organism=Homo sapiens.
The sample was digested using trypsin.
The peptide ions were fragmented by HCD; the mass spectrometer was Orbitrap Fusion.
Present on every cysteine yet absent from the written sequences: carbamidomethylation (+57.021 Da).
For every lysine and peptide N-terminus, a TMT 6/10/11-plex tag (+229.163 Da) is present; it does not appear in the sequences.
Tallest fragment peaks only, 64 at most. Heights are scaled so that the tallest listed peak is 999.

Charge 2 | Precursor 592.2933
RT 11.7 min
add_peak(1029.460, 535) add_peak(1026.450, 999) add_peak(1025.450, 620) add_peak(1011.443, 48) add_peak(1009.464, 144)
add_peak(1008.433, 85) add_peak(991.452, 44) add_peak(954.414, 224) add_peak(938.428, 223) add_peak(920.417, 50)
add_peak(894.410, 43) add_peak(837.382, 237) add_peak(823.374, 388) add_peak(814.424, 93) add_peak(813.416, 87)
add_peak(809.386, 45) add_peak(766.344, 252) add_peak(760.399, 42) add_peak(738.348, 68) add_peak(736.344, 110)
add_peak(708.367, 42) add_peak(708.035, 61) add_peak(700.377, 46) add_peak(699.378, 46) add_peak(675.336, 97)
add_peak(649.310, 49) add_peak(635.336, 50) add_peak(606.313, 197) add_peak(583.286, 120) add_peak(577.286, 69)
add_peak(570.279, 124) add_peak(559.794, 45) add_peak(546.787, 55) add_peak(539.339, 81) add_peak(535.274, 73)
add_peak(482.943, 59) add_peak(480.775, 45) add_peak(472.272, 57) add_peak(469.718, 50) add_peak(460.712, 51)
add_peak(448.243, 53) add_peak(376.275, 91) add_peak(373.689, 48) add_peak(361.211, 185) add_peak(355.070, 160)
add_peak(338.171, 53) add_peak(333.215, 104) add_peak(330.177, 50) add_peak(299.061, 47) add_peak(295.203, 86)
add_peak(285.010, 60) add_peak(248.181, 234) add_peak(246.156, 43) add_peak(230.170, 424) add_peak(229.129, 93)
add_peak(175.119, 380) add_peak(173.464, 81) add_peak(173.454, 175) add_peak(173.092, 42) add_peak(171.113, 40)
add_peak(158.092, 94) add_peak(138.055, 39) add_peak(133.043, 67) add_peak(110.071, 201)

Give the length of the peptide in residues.
The peptide has 9 residues.

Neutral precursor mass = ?
1182.572 Da, obtained as 2 × (m/z − 1.00728).

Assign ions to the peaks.
mz,ion
133.043,immonium C(cam)
158.092,y1-NH3
175.119,y1
229.129,y2-NH3
230.170,whole tag
246.156,y2
330.177,y3-NH3
333.215,a1
361.211,b1
448.243,b2
535.274,b3
583.286,precursor-H2O++
606.313,b4
649.310,y6
736.344,y7
738.348,a5
766.344,b5
809.386,a6
823.374,y8
837.382,b6
920.417,b7-H2O
938.428,b7
991.452,b8-H2O
1009.464,b8

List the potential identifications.
1) MSSACATAR, 99%

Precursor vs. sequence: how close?
The error is +2.7 ppm relative to the theoretical m/z of 592.2917.